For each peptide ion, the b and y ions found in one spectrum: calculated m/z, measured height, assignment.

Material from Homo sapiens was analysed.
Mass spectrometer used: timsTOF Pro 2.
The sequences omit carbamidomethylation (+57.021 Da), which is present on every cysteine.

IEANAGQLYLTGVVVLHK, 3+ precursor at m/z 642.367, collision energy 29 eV
mz 243.134 intensity 25 <b2>
mz 284.172 intensity 7 <y2>
mz 298.200 intensity 33 <y5²⁺>
mz 314.171 intensity 27 <b3>
mz 397.256 intensity 12 <y3>
mz 426.769 intensity 51 <y8²⁺>
mz 428.214 intensity 15 <b4>
mz 483.311 intensity 33 <y9²⁺>
mz 496.324 intensity 31 <y4>
mz 499.251 intensity 22 <b5>
mz 595.393 intensity 34 <y5>
mz 621.384 intensity 33 <y11²⁺>
mz 684.331 intensity 53 <b7>
mz 685.414 intensity 20 <y12²⁺>
mz 694.461 intensity 24 <y6>
mz 713.924 intensity 53 <y13²⁺>
mz 749.443 intensity 46 <y14²⁺>
mz 751.482 intensity 89 <y7>
mz 797.415 intensity 74 <b8>
mz 806.464 intensity 78 <y15²⁺>
mz 841.983 intensity 100 <y16²⁺>
mz 852.530 intensity 47 <y8>
mz 906.504 intensity 26 <y17²⁺>
mz 960.479 intensity 39 <b9>
mz 965.614 intensity 25 <y9>
mz 1073.563 intensity 22 <b10>
mz 1128.678 intensity 25 <y10>
mz 1174.610 intensity 21 <b11>
mz 1241.762 intensity 30 <y11>
mz 1330.700 intensity 12 <b13>
mz 1426.842 intensity 5 <y13>
mz 1528.837 intensity 3 <b15>

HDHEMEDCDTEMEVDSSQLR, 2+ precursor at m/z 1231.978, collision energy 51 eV
mz 590.326 intensity 45 <y5>
mz 650.235 intensity 64 <b5>
mz 779.278 intensity 100 <b6>
mz 804.421 intensity 62 <y7>
mz 894.305 intensity 58 <b7>
mz 933.464 intensity 72 <y8>
mz 1064.504 intensity 11 <y9>
mz 1169.362 intensity 42 <b9>

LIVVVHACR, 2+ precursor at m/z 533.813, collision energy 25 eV
mz 227.175 intensity 30 <b2>
mz 326.244 intensity 44 <b3>
mz 335.150 intensity 28 <y2>
mz 406.187 intensity 49 <y3>
mz 425.312 intensity 41 <b4>
mz 524.381 intensity 20 <b5>
mz 543.246 intensity 100 <y4>
mz 642.314 intensity 85 <y5>
mz 661.440 intensity 30 <b6>
mz 732.477 intensity 14 <b7>
mz 741.382 intensity 75 <y6>
mz 840.451 intensity 63 <y7>
mz 953.535 intensity 2 <y8>

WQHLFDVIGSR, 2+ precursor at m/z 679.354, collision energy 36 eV
mz 432.257 intensity 76 <y4>
mz 452.204 intensity 33 <b3>
mz 531.325 intensity 59 <y5>
mz 646.352 intensity 32 <y6>
mz 712.357 intensity 21 <b5>
mz 793.420 intensity 100 <y7>
mz 906.504 intensity 43 <y8>
mz 926.452 intensity 25 <b7>
mz 1039.536 intensity 17 <b8>
mz 1043.563 intensity 22 <y9>
mz 1171.622 intensity 21 <y10>

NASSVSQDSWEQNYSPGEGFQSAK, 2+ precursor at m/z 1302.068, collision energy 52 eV
mz 433.241 intensity 53 <y4>
mz 546.252 intensity 75 <b6>
mz 766.373 intensity 44 <y7>
mz 789.337 intensity 35 <b8>
mz 823.394 intensity 45 <y8>
mz 920.447 intensity 87 <y9>
mz 1007.479 intensity 100 <y10>
mz 1284.585 intensity 63 <y12>
mz 1596.656 intensity 6 <b14>

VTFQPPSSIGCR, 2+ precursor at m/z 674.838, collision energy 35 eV
mz 392.171 intensity 85 <y3>
mz 505.255 intensity 67 <y4>
mz 573.303 intensity 100 <b5>
mz 776.372 intensity 48 <y7>
mz 873.425 intensity 68 <y8>
mz 1001.483 intensity 69 <y9>

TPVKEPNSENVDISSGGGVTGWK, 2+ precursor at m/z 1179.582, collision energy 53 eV
mz 390.214 intensity 8 <y3>
mz 555.314 intensity 100 <b5>
mz 766.409 intensity 35 <b7>
mz 935.458 intensity 18 <y10>
mz 982.484 intensity 37 <b9>
mz 1310.622 intensity 41 <b12>

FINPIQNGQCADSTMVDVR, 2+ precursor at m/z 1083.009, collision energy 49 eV
mz 274.187 intensity 52 <y2>
mz 375.203 intensity 53 <b3>
mz 389.214 intensity 15 <y3>
mz 488.283 intensity 100 <y4>
mz 585.340 intensity 67 <b5>
mz 713.398 intensity 47 <b6>
mz 807.403 intensity 68 <y7>
mz 884.462 intensity 80 <b8>
mz 993.467 intensity 43 <y9>
mz 1153.498 intensity 24 <y10>
mz 1281.556 intensity 62 <y11>
mz 1338.578 intensity 56 <y12>
mz 1580.679 intensity 20 <y14>

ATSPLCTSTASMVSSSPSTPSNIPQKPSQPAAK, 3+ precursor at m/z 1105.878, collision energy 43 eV
mz 386.240 intensity 87 <y4>
mz 526.298 intensity 68 <y10²⁺>
mz 698.383 intensity 99 <y7>
mz 731.339 intensity 45 <b7>
mz 731.904 intensity 71 <y14²⁺>
mz 917.987 intensity 52 <y18²⁺>
mz 961.503 intensity 51 <y19²⁺>
mz 1005.019 intensity 53 <y20²⁺>
mz 1051.589 intensity 57 <y10>
mz 1077.488 intensity 78 <b11>
mz 1120.073 intensity 64 <y22²⁺>
mz 1163.589 intensity 100 <y23²⁺>
mz 1249.631 intensity 79 <y25²⁺>
mz 1343.671 intensity 54 <y27²⁺>

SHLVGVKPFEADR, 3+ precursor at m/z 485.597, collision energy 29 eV
mz 361.183 intensity 59 <y3>
mz 437.251 intensity 62 <b4>
mz 490.226 intensity 27 <y4>
mz 494.272 intensity 46 <b5>
mz 509.769 intensity 22 <y9²⁺>
mz 559.304 intensity 68 <y10²⁺>
mz 615.846 intensity 81 <y11²⁺>
mz 637.294 intensity 100 <y5>
mz 721.436 intensity 26 <b7>
mz 734.347 intensity 55 <y6>
mz 862.442 intensity 23 <y7>

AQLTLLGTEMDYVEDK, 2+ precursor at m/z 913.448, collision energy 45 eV
mz 262.140 intensity 66 <y2>
mz 391.182 intensity 100 <y3>
mz 414.235 intensity 46 <b4>
mz 527.319 intensity 78 <b5>
mz 640.403 intensity 57 <b6>
mz 653.314 intensity 51 <y5>
mz 697.424 intensity 38 <b7>
mz 768.341 intensity 29 <y6>
mz 798.472 intensity 28 <b8>
mz 899.382 intensity 48 <y7>
mz 1028.424 intensity 54 <y8>
mz 1129.472 intensity 52 <y9>
mz 1173.582 intensity 23 <b11>
mz 1186.493 intensity 78 <y10>
mz 1299.577 intensity 43 <y11>
mz 1412.661 intensity 30 <y12>
mz 1513.709 intensity 39 <y13>

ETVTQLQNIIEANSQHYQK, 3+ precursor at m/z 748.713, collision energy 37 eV
mz 431.214 intensity 36 <b4>
mz 552.757 intensity 86 <y9²⁺>
mz 559.272 intensity 49 <b5>
mz 575.294 intensity 67 <y4>
mz 609.299 intensity 57 <y10²⁺>
mz 722.863 intensity 60 <y12²⁺>
mz 800.415 intensity 21 <b7>
mz 904.427 intensity 37 <y7>
mz 907.463 intensity 39 <y15²⁺>
mz 914.458 intensity 30 <b8>
mz 957.987 intensity 100 <y16²⁺>
mz 975.464 intensity 33 <y8>
mz 1027.542 intensity 17 <b9>
mz 1104.507 intensity 78 <y9>
mz 1217.591 intensity 49 <y10>